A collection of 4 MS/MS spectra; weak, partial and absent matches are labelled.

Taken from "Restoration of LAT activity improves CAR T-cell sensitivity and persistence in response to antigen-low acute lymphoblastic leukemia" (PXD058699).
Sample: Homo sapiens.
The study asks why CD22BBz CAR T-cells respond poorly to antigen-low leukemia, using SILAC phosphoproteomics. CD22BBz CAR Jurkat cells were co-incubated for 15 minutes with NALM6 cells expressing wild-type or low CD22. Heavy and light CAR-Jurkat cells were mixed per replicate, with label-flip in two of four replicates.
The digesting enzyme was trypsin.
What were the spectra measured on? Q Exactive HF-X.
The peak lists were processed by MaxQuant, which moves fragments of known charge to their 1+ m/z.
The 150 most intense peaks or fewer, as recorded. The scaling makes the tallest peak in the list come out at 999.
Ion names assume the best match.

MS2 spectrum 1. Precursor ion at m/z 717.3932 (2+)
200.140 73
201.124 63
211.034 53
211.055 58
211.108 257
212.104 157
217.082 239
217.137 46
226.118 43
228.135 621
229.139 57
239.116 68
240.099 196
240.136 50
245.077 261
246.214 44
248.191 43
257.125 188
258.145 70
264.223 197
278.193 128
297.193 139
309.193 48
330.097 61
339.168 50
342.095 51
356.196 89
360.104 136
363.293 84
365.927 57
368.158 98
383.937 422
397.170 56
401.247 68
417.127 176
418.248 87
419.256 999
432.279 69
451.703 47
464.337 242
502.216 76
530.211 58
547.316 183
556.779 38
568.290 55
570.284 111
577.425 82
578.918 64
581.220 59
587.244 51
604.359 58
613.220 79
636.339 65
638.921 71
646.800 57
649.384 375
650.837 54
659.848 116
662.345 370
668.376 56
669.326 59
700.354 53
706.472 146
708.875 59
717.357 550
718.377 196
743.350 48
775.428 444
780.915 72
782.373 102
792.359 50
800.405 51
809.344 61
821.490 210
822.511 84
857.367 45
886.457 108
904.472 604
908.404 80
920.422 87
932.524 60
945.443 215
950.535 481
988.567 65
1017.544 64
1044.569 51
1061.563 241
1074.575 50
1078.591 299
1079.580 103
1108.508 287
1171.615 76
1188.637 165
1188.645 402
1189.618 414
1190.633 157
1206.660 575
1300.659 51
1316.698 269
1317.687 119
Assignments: 200.140 a2, 211.108 b2-NH3, 228.135 b2, 229.139 b2 13C, 246.214 y2-H2O, 264.223 y2, 339.168 b3-NH3, 356.196 b3, 363.293 y3, 464.337 y4, 577.425 y5, 706.472 y6, 708.875 precursor-NH3++, 821.490 y7, 857.367 b7, 932.524 y8-H2O, 950.535 y8, 1061.563 y9-NH3, 1078.591 y9, 1188.645 y10-H2O, 1189.618 y10-NH3, 1206.660 y10, 1316.698 y11-H2O
Top hit: VQQQEDEITVLK[+4.0251]
Match confidence: 0.99

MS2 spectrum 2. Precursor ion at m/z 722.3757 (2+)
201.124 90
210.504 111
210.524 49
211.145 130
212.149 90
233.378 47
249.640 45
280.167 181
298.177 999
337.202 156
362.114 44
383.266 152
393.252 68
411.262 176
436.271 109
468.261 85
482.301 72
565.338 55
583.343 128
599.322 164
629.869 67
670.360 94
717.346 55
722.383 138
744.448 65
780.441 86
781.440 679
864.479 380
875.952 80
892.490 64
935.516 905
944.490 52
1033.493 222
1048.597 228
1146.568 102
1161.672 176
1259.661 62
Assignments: 211.145 internal-PL, 280.167 b3-H2O, 298.177 b3, 337.202 y3, 383.266 a4, 393.252 b4-H2O, 411.262 b4, 436.271 y4, 468.261 y9-H3PO4++, 482.301 b5, 565.338 b6-H3PO4, 583.343 y5, 629.869 y12-H3PO4++, 781.440 y7, 864.479 y8-H3PO4, 935.516 y9-H3PO4, 1033.493 y9, 1048.597 y10-H3PO4, 1146.568 y10, 1259.661 y11
Top hit: SPLIAT[+79.9663]PTFVADK[+4.0251]
Match confidence: 0.99

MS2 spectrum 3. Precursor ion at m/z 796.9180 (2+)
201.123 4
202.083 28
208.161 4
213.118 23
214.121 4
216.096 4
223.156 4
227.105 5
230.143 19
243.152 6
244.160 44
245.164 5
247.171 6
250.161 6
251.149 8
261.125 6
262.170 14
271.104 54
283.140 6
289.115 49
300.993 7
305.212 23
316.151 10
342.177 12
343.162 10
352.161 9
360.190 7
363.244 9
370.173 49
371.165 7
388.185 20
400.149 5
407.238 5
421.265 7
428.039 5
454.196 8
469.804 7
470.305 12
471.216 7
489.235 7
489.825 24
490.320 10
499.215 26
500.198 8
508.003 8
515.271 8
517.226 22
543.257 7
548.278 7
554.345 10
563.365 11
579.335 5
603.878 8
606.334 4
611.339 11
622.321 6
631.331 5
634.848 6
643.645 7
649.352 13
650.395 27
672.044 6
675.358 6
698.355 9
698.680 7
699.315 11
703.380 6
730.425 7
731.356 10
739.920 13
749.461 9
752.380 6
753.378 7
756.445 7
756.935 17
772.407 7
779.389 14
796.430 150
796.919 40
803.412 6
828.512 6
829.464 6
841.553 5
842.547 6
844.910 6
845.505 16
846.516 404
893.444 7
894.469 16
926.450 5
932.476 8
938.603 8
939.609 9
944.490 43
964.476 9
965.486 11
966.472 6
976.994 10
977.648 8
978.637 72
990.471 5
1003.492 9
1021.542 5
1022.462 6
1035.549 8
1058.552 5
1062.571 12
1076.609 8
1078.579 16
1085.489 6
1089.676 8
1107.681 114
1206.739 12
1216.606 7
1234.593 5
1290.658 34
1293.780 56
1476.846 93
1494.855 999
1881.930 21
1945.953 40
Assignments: 201.123 internal-SI, 202.083 b2, 244.160 internal-EK[+4.0251]-H2O, 245.164 internal-EK[+4.0251]-H2O 13C, 250.161 y2-H3PO4, 262.170 internal-EK[+4.0251], 271.104 b3-H2O, 289.115 b3, 316.151 internal-SVE, 360.190 a4, 363.244 y3-H3PO4, 370.173 b4-H2O, 388.185 b4, 489.235 a5, 489.825 y9-H3PO4++, 499.215 b5-H2O, 500.198 b5-NH3, 517.226 b5, 554.345 y10-H3PO4++, 563.365 y5-H3PO4, 603.878 y11-H3PO4++, 631.331 b6-H2O, 649.352 b6, 650.395 y6-H3PO4, 749.461 y7-H3PO4, 796.919 precursor++, 846.516 y8-H3PO4, 944.490 y8, 978.637 y9-H3PO4, 1076.609 y9, 1107.681 y10-H3PO4, 1206.739 y11-H3PO4, 1293.780 y12-H3PO4
Top hit: SNSVEK[+4.0251]PVSSILS[+79.9663]R[+6.0201]
Match confidence: 0.45
Other possibilities: SNSVEK[+4.0251]PVSS[+79.9663]ILSR[+6.0201] 0.40; SNSVEK[+4.0251]PVS[+79.9663]SILSR[+6.0201] 0.10
Localization is not certain.

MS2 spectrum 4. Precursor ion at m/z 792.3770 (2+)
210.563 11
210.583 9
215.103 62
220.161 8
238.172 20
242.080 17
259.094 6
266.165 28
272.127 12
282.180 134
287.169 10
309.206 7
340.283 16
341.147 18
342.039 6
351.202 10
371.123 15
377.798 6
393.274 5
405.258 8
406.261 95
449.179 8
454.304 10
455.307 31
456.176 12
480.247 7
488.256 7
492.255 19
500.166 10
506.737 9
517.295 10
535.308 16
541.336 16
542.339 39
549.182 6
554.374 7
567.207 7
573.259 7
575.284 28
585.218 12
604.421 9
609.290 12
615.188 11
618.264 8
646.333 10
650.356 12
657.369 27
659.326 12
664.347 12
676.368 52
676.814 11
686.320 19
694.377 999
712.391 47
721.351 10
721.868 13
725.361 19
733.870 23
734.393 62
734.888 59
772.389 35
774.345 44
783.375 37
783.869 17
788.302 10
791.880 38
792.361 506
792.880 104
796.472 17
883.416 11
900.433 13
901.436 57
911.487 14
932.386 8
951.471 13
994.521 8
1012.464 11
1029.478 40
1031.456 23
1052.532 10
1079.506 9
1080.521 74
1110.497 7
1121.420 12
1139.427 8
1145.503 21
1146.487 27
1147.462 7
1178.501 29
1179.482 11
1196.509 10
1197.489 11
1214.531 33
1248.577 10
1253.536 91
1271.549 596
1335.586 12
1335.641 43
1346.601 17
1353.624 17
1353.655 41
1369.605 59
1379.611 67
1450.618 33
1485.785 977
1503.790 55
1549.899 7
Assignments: 220.161 y2-H2O, 238.172 y2, 309.206 y3, 406.261 y4, 492.255 b4, 517.295 y5-H2O, 535.308 y5, 575.284 b5-H3PO4, 646.333 y6-H2O, 664.347 y6, 783.375 precursor-H2O++, 788.302 b6, 796.472 y7, 911.487 y8, 951.471 b8-H3PO4, 994.521 y9-H3PO4, 1031.456 b8-H2O, 1080.521 b9-H3PO4, 1178.501 b9, 1335.641 b12-H3PO4, 1346.601 b11
Top hit: AR[+6.0201]EET[+79.9663]DK[+4.0251]EEPASK[+4.0251]
Match confidence: 0.90